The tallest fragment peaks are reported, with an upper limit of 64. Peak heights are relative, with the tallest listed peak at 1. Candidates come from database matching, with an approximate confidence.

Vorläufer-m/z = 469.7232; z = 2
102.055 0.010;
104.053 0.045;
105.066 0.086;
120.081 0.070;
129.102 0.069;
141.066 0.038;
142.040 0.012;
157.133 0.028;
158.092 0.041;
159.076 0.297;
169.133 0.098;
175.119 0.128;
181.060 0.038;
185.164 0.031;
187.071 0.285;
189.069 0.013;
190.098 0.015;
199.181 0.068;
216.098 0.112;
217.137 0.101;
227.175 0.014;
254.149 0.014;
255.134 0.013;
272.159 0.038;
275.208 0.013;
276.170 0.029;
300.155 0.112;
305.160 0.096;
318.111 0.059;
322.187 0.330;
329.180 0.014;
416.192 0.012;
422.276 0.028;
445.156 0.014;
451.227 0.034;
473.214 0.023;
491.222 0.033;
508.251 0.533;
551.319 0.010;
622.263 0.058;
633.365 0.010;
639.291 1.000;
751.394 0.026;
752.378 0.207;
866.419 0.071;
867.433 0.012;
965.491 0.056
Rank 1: DAIMGEFR, near certain
Backbone bonds with an ion: 6 of 7
Source protein: RNA helicase (SHCRBa_008_B11_F_370, A0A059Q0W4)
Neutral mass: 937.432 Da
Order not fixed by the main ion series: D1-A2
Annotated peaks:
  175.119 y1
  322.187 y2
  451.227 y3
  508.251 y4
  639.291 y5
  752.378 y6
  187.071 b2
  300.155 b3
  158.092 y1-NH3
  305.160 y2-NH3
  491.222 y4-NH3
  622.263 y5-NH3
  159.076 a2
  272.159 a3
  189.069 MG internal
  318.111 MGE internal
  102.055 immonium E
  104.053 immonium M
  120.081 immonium F

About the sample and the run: enzyme=trypsin. Acquisition was done on Q Exactive.